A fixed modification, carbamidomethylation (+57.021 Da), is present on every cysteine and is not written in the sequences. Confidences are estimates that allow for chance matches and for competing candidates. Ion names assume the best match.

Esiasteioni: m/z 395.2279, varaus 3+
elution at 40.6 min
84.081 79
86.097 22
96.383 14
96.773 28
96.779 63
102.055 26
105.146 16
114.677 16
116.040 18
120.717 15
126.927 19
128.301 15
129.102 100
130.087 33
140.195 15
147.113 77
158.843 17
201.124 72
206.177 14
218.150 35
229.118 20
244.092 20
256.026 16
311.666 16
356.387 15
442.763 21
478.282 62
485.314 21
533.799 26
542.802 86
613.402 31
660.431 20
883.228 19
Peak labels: 147.113 y1, 218.150 y2, 613.402 y6, 442.763 y9(2+), 478.282 y10(2+), 542.802 y11(2+), 229.118 b2, 129.102 y1-18, 130.087 y1-17, 533.799 y11-18(2+), 201.124 a2, 244.092 int(ADG), 84.081 Imm-K-17, 86.097 Imm-L/I, 102.055 Imm-E
What it could be:
- VEADGVKGPIAK: secure, 99%
Elemental formula: C52H90N14O17
Calculated monoisotopic mass: 1182.6608 Da
Mass error: +0.9 ppm
Intensity explained: 67%
Bonds covered: 6 of 11
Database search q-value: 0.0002
Taxon: Bacillus subtilis

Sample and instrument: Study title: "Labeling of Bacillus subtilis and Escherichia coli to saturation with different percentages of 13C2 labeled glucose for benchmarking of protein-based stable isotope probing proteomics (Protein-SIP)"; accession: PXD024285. Organisms in this study: Escherichia coli and Bacillus subtilis subsp. subtilis 6051-HGW. Benchmark for protein-based stable isotope probing: Escherichia coli and Bacillus subtilis pure cultures were grown to saturation labeling with glucose in which 0 to 10% was replaced by single-carbon labeled 13C2 glucose (eight levels, triplicate cultures). Proteomes were measured to test algorithms estimating 13C content of peptides. The protease here was trypsin. Instrument: Q Exactive Plus; fragmentation: HCD.